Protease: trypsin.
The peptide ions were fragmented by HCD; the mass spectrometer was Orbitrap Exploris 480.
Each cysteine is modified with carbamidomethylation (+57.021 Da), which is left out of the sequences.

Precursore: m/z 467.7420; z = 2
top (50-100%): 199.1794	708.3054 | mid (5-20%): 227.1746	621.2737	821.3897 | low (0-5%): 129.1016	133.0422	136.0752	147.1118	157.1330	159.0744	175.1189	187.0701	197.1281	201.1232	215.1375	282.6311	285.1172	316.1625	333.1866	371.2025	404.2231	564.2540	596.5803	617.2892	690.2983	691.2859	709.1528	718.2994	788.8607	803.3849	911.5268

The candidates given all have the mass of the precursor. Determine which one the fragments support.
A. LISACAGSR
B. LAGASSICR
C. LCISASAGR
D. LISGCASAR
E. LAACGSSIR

Select D (LISGCASAR).

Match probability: 0.99
Ions assigned: y7 (708.3054); a2 (199.1794); y6 (621.2737); b2 (227.1746); y8 (821.3897); internal IS (201.1232); y1 (175.1189); y5 (564.2540); y4 (404.2231); y7-NH3 (691.2859); y3 (333.1866); y7-H2O (690.2983); y5(2+) (282.6311); y3-NH3 (316.1625); y8-H2O (803.3849); immonium C(cam) (133.0422); internal AS (159.0744)